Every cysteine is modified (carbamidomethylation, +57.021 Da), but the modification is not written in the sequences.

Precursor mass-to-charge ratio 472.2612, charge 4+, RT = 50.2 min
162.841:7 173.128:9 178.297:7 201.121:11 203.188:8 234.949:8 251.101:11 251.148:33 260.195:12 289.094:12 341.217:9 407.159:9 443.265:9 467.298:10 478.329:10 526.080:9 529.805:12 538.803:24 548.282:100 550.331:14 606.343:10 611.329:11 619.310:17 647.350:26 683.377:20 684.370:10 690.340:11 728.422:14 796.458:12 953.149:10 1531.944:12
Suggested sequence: LHSLVKPSVDYVCQLK
ID confidence: probable, 90%
Not ruled out: none
Modified residues: only the fixed ones | Elemental formula: C85H140N22O24S | Monoisotopic mass: 1885.0132 Da | Intensity explained: 55% | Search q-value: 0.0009 | From protein: Glutathione S-transferase LANCL1 (LANCL1, O43813) | Order not fixed by the main ion series: L1-H2, S3-V5, K6-D10, C13-Q14, L15-K16
Identified fragments: 173.13 = internal-SL-CO, 201.12 = internal-SL, 251.15 = b2, 260.20 = y2, 289.09 = internal-CQ, 529.81 = b10-H2O²⁺, 538.80 = b10²⁺, 548.28 = y4, 550.33 = b5, 611.33 = b11-H2O²⁺, 647.35 = y5

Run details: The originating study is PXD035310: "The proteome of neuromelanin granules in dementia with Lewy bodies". Sample from Homo sapiens. Digestion: trypsin. Peptides were fragmented with HCD and the spectra were recorded on Orbitrap Fusion Lumos.